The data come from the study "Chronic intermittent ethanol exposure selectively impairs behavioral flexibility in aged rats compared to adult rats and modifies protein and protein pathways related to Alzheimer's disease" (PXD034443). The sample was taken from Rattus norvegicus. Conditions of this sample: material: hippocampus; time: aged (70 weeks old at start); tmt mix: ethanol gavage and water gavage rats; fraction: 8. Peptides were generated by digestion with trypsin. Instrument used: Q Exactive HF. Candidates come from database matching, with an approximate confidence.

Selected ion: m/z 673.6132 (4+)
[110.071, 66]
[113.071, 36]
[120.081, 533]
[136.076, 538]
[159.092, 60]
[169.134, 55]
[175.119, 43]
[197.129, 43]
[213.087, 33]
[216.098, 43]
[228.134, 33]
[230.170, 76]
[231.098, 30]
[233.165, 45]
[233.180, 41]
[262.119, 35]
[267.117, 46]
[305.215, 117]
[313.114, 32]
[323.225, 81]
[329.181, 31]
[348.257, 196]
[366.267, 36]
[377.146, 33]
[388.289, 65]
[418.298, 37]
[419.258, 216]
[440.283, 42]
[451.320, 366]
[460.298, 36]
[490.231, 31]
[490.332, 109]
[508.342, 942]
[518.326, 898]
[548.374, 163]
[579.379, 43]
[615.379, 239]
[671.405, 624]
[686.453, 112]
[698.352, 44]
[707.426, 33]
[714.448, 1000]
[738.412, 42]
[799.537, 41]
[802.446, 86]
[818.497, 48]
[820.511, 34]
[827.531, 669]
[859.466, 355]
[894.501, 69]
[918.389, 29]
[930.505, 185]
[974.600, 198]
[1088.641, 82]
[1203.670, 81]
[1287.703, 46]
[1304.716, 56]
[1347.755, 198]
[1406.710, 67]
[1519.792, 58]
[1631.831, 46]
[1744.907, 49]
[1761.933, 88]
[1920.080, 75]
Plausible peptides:
1. [TMTpro]-NVPVLFNDTETNLAGMYGK[TMTpro] (0.99)
Modified residues: a TMTpro tag on the N-terminus and a TMTpro tag on K19
Intensity explained: 81%
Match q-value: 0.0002
Source protein: Golgin subfamily A member 5 (Golga5, Q3ZU82)
Location: 651-669
Protein's organism: Rattus norvegicus
Observed mass: 2690.424 Da
Residues the ladder does not order: E10-L13
Fragment annotation: 120.081 = Imm-F, 136.076 = Imm-Y, 169.134 = internal VP-CO, 197.129 = internal VP, 213.087 = internal TE-H2O, 216.098 = internal TN, 228.134 = internal NL, 231.098 = internal TE, 262.119 = internal FN, 305.215 = cleaved tag, 329.181 = internal TNL, 377.146 = internal FND, 419.258 = b_1, 451.320 = y_1, 490.231 = internal LFND, 490.332 = a_2, 508.342 = y_2, 518.326 = b_2, 615.379 = b_3, 671.405 = y_3, 686.453 = a_4, 714.448 = b_4, 799.537 = a_5, 802.446 = y_4, 827.531 = b_5, 859.466 = y_5, 930.505 = y_6, 974.600 = b_6, 1088.641 = b_7, 1203.670 = b_8, 1287.703 = b_9-NH3, 1304.716 = b_9, 1631.831 = b_12-NH3, 1744.907 = b_13-NH3, 1761.933 = b_13